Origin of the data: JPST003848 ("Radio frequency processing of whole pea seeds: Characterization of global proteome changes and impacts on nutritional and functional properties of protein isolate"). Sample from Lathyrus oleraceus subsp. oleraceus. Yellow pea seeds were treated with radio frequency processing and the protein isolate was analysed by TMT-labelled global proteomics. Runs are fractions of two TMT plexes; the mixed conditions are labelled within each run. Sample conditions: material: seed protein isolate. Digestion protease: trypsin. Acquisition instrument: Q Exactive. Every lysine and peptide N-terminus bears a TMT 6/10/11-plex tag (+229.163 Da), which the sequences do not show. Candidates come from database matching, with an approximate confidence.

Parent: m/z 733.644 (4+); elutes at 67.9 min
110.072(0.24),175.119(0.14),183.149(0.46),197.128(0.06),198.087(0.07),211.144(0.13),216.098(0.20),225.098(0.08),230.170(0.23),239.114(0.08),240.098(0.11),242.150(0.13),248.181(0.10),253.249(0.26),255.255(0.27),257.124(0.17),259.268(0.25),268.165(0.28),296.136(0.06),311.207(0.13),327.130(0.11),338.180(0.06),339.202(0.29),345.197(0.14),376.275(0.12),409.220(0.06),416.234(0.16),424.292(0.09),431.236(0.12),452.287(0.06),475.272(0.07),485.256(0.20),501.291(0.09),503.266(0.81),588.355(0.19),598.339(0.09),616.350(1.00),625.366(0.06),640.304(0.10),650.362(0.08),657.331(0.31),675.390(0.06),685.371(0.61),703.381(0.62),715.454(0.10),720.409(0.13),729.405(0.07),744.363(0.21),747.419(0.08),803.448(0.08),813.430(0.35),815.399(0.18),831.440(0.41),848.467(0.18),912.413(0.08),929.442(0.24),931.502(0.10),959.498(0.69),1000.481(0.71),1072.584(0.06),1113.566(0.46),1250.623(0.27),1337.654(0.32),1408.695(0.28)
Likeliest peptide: DASLSQQIPIGALASHLANASPEQQR 0.99
Monoisotopic mass: 2930.5413 Da
Share of listed intensity explained: 83%
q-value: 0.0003
From protein: Polyadenylate-binding protein (KIW84_073253, A0A9D4VN47)
Residues whose order the peaks leave open: P9-L13, P22-E23
Peak annotations:
mz,ion
110.072,imm H
175.119,y1
183.149,int. IP-CO
198.087,int. SQ-H2O
211.144,int. IP
216.098,int. SQ
225.098,int. SH
230.170,intact tag
242.150,int. QI
257.124,int. QQ
268.165,int. PIG
296.136,int. ASH
338.180,int. SHL
339.202,int. QIP
345.197,b1
409.220,int. LASH
416.234,b2
431.236,y3
452.287,int. QIPI
475.272,a3
485.256,b3-H2O
503.266,b3
588.355,a4
598.339,b4-H2O
616.350,b4
640.304,y5-NH3
657.331,y5
675.390,a5
685.371,b5-H2O
703.381,b5
744.363,y6
803.448,a6
813.430,b6-H2O
815.399,y7
831.440,b6
912.413,y8-NH3
929.442,y8
931.502,a7
959.498,b7
1000.481,y9
1072.584,b8
1113.566,y10
1250.623,y11
1337.654,y12
1408.695,y13